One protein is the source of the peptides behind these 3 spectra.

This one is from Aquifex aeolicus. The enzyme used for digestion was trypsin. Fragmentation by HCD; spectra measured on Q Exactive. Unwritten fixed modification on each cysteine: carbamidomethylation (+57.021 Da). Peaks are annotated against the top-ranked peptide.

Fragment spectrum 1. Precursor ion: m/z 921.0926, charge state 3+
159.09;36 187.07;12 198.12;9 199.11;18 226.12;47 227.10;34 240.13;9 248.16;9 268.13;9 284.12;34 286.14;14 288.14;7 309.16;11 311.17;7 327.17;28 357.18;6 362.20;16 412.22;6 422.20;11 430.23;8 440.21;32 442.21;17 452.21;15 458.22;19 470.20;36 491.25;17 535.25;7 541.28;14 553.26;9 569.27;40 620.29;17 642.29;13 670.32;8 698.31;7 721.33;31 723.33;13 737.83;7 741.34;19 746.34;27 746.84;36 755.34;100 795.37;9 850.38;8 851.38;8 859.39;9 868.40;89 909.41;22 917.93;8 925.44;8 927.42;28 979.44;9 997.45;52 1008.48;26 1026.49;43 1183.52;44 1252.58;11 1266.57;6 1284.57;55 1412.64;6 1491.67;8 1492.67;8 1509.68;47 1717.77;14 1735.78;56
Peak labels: 248.16 -> y2, 362.20 -> y3, 491.25 -> y4, 620.29 -> y5, 721.33 -> y6, 868.40 -> y7, 997.45 -> y8, 1183.52 -> y9, 1284.57 -> y10, 1412.64 -> y11, 1509.68 -> y12, 755.34 -> y12 2+, 1735.78 -> y14, 917.93 -> y15 2+, 187.07 -> b2, 286.14 -> b3, 357.18 -> b4, 458.22 -> b5, 741.34 -> b8, 927.42 -> b9, 1026.49 -> b10, 1252.58 -> b12, 851.38 -> y7-NH3, 979.44 -> y8-H2O, 1266.57 -> y10-H2O, 698.31 -> y11-NH3 2+, 1491.67 -> y12-H2O, 1492.67 -> y12-NH3, 746.34 -> y12-H2O 2+, 746.84 -> y12-NH3 2+, 1717.77 -> y14-H2O, 859.39 -> y14-H2O 2+, 268.13 -> b3-H2O, 440.21 -> b5-H2O, 723.33 -> b8-H2O, 909.41 -> b9-H2O, 1008.48 -> b10-H2O, 430.23 -> a5, 198.12 -> int(PQ-CO), 199.11 -> int(TP), 226.12 -> int(PQ), 227.10 -> int(PE), 284.12 -> int(PAD), 309.16 -> int(PQT-H2O), 327.17 -> int(PQT), 452.21 -> int(PEPQ), 470.20 -> int(PADW), 553.26 -> int(PEPQT), 569.27 -> int(PADWV), 642.29 -> int(PQTWE), 159.09 -> immonium W
Rank 1: EGVATPADWVPEPQTWEFTEENTK (confidence 99%)

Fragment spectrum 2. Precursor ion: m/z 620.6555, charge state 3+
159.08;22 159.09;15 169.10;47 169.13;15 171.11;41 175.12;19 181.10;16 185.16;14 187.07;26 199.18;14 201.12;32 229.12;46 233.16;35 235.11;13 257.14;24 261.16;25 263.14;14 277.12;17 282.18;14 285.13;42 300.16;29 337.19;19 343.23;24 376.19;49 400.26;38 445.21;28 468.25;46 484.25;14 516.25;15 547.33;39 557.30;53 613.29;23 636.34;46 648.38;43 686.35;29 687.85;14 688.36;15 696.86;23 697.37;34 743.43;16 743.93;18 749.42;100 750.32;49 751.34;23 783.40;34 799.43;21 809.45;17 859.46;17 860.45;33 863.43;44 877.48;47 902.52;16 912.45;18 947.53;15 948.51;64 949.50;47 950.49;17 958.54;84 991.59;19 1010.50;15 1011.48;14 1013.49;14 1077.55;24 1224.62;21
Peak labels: 343.23 -> y3, 400.26 -> y4, 547.33 -> y5, 648.38 -> y6, 749.42 -> y7, 877.48 -> y8, 948.51 -> y9, 1077.55 -> y10, 1224.62 -> y11, 696.86 -> y13 2+, 171.11 -> b2, 300.16 -> b3, 468.25 -> b5, 636.34 -> b7, 783.40 -> b8, 912.45 -> b9, 859.46 -> y8-H2O, 860.45 -> y8-NH3, 687.85 -> y13-H2O 2+, 688.36 -> y13-NH3 2+, 337.19 -> int(PAPA), 445.21 -> int(PAFE), 484.25 -> int(PAPAF), 516.25 -> int(PAFEA), 613.29 -> int(PAPAFE), 697.37 -> y13 2+ isotope
Rank 1: LGEPAPAFEAQTTFGPVK (confidence 99%)

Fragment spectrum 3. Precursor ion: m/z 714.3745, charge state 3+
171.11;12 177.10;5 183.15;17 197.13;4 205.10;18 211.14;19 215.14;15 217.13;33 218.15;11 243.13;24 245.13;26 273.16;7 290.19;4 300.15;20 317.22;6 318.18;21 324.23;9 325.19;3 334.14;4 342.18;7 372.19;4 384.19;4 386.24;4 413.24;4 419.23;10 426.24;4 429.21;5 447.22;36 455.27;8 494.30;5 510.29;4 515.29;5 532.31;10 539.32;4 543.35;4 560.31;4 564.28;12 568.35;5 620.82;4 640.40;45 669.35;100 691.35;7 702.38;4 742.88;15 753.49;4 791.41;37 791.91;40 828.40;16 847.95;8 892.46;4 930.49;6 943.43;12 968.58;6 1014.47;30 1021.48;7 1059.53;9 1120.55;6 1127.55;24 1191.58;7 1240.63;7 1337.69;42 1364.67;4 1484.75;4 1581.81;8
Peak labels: 218.15 -> y2, 317.22 -> y3, 691.35 -> y6, 828.40 -> y7, 943.43 -> y8, 1014.47 -> y9, 1127.55 -> y10, 564.28 -> y10 2+, 1240.63 -> y11, 620.82 -> y11 2+, 1337.69 -> y12, 669.35 -> y12 2+, 1484.75 -> y13, 742.88 -> y13 2+, 1581.81 -> y14, 791.41 -> y14 2+, 847.95 -> y15 2+, 205.10 -> b2, 318.18 -> b3, 447.22 -> b4, 560.31 -> b5, 429.21 -> b4-H2O, 177.10 -> a2, 290.19 -> a3, 419.23 -> a4, 532.31 -> a5, 171.11 -> int(GI), 183.15 -> int(IP-CO), 211.14 -> int(IP), 215.14 -> int(IE-CO), 217.13 -> int(PF-CO), 243.13 -> int(IE), 245.13 -> int(PF), 300.15 -> int(GIE), 324.23 -> int(PII), 342.18 -> int(PFP), 413.24 -> int(GIEI), 455.27 -> int(IPFP), 510.29 -> int(PIIAD), 568.35 -> int(PFPII), 791.91 -> y14 2+ isotope
Rank 1: FGIEIPFPIIADHNMEVAK (confidence 99%)

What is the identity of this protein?
Peroxiredoxin (aq_858, O67024).

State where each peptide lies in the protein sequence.
LGEPAPAFEAQTTFGPVK (9-26), FGIEIPFPIIADHNMEVAK (92-110), EGVATPADWVPEPQTWEFTEENTK (167-190).

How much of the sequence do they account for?
They account for 61 of the protein's 222 residues (27%).